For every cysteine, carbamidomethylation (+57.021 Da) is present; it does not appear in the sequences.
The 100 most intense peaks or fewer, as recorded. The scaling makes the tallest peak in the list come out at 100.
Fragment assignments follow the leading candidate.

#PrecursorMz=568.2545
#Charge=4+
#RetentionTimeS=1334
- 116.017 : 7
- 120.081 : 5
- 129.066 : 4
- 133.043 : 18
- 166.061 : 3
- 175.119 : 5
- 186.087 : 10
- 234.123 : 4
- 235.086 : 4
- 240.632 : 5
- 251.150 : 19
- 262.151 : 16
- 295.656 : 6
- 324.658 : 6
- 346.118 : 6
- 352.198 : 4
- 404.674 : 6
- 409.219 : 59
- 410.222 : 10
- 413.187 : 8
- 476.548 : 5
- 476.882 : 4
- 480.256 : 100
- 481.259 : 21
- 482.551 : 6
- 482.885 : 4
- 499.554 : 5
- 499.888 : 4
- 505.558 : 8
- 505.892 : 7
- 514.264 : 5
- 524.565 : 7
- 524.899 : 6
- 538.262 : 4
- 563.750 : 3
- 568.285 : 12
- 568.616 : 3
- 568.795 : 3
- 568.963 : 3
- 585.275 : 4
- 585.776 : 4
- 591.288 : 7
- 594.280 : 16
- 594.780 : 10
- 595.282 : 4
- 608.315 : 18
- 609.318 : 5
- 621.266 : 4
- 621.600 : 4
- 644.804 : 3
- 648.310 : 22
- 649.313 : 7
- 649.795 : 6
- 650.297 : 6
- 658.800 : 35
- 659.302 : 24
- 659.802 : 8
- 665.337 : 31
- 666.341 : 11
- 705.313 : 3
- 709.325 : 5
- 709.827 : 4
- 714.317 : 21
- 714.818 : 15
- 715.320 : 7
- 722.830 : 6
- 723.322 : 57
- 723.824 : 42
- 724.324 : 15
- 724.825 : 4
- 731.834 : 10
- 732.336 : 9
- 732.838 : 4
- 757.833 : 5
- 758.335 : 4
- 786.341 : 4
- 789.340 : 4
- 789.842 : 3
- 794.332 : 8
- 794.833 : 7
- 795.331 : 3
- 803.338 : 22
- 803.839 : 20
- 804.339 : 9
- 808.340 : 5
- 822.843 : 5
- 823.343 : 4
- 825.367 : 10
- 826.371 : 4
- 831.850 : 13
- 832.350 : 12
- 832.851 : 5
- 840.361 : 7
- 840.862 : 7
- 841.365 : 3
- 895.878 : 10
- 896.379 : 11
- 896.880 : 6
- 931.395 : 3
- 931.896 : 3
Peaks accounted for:
imm F: 120.081
imm C(cam): 133.043
y1+: 175.119
internal-GQ: 186.087
y4++: 240.632
b2+: 251.150
y2+: 262.151
y5-H2O++: 295.656
y6-NH3++: 324.658
internal-CGQ: 346.118
b3+: 352.198
y7-NH3++: 404.674
b4+: 409.219
b4+ isotope: 410.222
y7++: 413.187
y4+: 480.256
y4+ isotope: 481.259
b12+++: 482.551
b12+++ isotope: 482.885
b9++: 514.264
b5+: 538.262
p-H2O++++: 563.750
b10-H2O++: 585.275
b10-H2O++ isotope: 585.776
y5-NH3+: 591.288
b10++: 594.280
b10++ isotope: 594.780
b10++ 2nd isotope: 595.282
y5+: 608.315
y5+ isotope: 609.318
b16+++: 621.266
b16+++ isotope: 621.600
y6-NH3+: 648.310
y6-NH3+ isotope: 649.313
b11-H2O++: 649.795
b11-H2O++ isotope: 650.297
b11++: 658.800
b11++ isotope: 659.302
b11++ 2nd isotope: 659.802
y6+: 665.337
y6+ isotope: 666.341
b12-H2O++: 714.317
b12-H2O++ isotope: 714.818
b12-H2O++ 2nd isotope: 715.320
b12++: 723.322
b12++ isotope: 723.824
b12++ 2nd isotope: 724.324
b12++ 3rd isotope: 724.825
b13-H2O++: 794.332
b13-H2O++ isotope: 794.833
b13-H2O++ 2nd isotope: 795.331
b13++: 803.338
b13++ isotope: 803.839
b13++ 2nd isotope: 804.339
y7-NH3+: 808.340
b14-H2O++: 822.843
b14-H2O++ isotope: 823.343
y7+: 825.367
y7+ isotope: 826.371
b14++: 831.850
b14++ isotope: 832.350
b14++ 2nd isotope: 832.851
b15++: 895.878
b15++ isotope: 896.379
b15++ 2nd isotope: 896.880
b16++: 931.395
b16++ isotope: 931.896
Top hit: IHTGEKPYTCEECGQAFSR (prob. 99%)
Elemental formula: C95H144N28O33S2 | Precursor mass error: -0.1 ppm | Matched intensity: 84% | Measured neutral mass: 2268.989 Da | Residues the ladder does not order: I1-H2, K6-T9

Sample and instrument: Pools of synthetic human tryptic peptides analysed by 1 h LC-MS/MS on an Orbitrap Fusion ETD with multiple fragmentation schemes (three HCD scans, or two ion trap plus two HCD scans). Recorded for this sample: run type: standard. Fragmentation used: HCD. Origin: chemical peptide synthesis.